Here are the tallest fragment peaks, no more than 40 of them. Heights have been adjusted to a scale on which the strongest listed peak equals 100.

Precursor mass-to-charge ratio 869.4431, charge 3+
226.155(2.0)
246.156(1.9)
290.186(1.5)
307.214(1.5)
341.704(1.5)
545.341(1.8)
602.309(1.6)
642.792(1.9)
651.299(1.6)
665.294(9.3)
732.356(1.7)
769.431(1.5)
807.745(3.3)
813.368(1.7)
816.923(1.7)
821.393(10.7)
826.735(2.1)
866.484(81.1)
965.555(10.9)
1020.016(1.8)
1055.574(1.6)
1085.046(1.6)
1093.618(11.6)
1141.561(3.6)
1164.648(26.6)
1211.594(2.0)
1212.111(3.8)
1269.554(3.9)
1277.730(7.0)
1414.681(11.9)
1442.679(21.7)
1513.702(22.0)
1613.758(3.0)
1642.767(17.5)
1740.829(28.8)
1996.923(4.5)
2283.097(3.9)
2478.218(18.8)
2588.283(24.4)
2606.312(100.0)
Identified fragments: 2606.312 -> p; 866.484 -> y8; 1740.829 -> b14; 1164.648 -> y11; 1513.702 -> b12; 1442.679 -> b11; 2478.218 -> y21; 1414.681 -> a11; 1093.618 -> y10; 965.555 -> y9; 821.393 -> b13^2; 665.294 -> b10^2; 1277.730 -> y12; 1141.561 -> y19^2; 226.155 -> b2; 246.156 -> y2; 545.341 -> y5; 732.356 -> b6; 769.431 -> y7; 307.214 -> b3-18; 341.704 -> y6^2
Candidate: KPVDEYKDC(+57.02)H(+57.02)LAQVPSHTVVAR, 40% / KPVDEYK(+57.02)DC(+57.02)HLAQVPSHTVVAR, 25% / KPVDEYKD(+57.02)C(+57.02)HLAQVPSHTVVAR, 10%
The peaks do not settle the modification site.
Observed mass: 2605.307 Da

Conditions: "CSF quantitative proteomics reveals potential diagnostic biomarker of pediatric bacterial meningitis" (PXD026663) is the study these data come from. This sample is of Homo sapiens origin. Recorded for this sample: material: cerebrospinal fluid. Digest: trypsin. Instrument of acquisition: Q Exactive. Charge deconvolution was applied to those fragments whose charge was readable.